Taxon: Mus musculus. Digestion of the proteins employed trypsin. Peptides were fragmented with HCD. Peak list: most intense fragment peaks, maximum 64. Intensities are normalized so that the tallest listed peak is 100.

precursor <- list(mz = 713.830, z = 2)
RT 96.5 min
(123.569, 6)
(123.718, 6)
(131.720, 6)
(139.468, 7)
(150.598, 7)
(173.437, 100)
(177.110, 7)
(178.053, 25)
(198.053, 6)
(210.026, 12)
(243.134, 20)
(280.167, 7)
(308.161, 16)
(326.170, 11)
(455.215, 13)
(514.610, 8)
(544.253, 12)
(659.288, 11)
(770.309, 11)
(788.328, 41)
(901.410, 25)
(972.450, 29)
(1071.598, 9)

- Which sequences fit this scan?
  #1 [-17.0265]-QTLEAIEDMHEK [high]

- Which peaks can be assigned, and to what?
  544.253 y4, 659.288 y5, 788.328 y6, 901.410 y7, 972.450 y8, 326.170 b3, 455.215 b4, 770.309 y6-H2O, 308.161 b3-H2O, 243.134 int. LE

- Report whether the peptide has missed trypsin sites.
  None present.

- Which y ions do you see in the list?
  y4, y5, y6, y7 and y8.